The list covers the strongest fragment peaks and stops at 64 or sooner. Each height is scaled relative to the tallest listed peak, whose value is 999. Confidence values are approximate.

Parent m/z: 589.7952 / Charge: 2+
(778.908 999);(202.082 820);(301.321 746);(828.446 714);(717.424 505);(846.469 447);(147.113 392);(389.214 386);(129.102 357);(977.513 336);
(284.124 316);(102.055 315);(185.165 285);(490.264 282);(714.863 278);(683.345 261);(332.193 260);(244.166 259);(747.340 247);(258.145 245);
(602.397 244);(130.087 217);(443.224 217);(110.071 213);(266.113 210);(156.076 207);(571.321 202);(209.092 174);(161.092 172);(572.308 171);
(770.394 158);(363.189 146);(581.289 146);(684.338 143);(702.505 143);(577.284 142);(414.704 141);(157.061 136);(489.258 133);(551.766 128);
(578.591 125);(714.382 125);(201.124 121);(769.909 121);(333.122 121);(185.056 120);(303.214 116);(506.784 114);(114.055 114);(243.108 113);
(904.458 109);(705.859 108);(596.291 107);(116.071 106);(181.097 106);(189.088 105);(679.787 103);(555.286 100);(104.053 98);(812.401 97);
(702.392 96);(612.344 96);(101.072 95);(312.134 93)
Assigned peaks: 147.11: y1 | 303.21: y2 | 602.40: y5 | 717.42: y6 | 846.47: y7 | 977.51: y8 | 489.26: y8(2+) | 202.08: b2 | 333.12: b3 | 129.10: y1-H2O | 130.09: y1-NH3 | 185.06: b2-NH3 | 102.06: immonium E | 104.05: immonium M
ID: SNMEDSIVRK
Estimated confidence: 0.99
Lower-ranked matches: -
Elemental formula: C47H83N15O18S
Calculated mass: 1177.5761 Da
Mass error: -0.2 ppm
Matched intensity: 29%
Bonds covered: 6 of 9
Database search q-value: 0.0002
Neutral mass: 1177.576 Da

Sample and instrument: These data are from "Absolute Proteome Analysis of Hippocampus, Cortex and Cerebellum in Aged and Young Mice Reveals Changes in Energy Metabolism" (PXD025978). Organism(s): Mus musculus. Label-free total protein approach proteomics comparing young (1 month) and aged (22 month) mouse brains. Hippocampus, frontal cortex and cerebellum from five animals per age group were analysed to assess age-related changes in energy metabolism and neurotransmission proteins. Conditions of this sample: strain: C57BL/10J; extract: SDS lysate, MED FASP LysC and trypsin digest. Digested with trypsin. The measurements used Q Exactive HF as the mass spectrometer and HCD for fragmentation.